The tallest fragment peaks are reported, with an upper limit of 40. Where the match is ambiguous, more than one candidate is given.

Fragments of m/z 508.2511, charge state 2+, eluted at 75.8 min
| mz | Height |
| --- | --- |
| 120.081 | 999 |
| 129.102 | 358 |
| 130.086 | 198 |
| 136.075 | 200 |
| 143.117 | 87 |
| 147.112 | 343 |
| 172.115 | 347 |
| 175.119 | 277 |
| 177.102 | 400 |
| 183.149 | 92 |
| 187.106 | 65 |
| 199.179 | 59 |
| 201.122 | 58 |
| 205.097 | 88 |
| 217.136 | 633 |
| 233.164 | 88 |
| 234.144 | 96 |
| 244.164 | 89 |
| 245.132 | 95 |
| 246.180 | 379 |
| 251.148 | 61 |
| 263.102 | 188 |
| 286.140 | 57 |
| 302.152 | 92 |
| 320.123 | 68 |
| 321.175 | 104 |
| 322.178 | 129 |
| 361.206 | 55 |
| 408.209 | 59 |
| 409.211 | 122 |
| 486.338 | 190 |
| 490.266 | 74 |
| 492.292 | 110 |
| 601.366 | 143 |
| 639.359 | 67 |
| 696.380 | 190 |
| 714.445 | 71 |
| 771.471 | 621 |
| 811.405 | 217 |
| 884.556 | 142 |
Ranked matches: {"GFDGFFLGR": 0.99}
Modifications: none | Elemental formula: C49H66N12O12 | Intensity explained: 31% | Cleavages seen: 5 of 8 | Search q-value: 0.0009 | Neutral mass: 1014.488 Da | Specificity: one end was not made by the enzyme
Fragment assignments: 175.12 y1, 492.29 y4, 639.36 y5, 696.38 y6, 811.41 y7, 205.10 b2, 320.12 b3, 177.10 a2, 120.08 immonium F

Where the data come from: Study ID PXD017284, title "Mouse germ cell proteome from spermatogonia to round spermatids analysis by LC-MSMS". The sample material stems from Mus musculus. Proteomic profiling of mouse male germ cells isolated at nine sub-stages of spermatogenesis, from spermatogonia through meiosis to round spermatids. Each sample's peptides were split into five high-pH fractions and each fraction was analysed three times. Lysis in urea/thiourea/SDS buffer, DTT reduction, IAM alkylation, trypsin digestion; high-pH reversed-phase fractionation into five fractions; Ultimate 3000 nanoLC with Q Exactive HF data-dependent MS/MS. The sample: material: male germ cells; fraction: fraction 5. The protease used was trypsin. Spectra were recorded on Q Exactive HF using HCD fragmentation.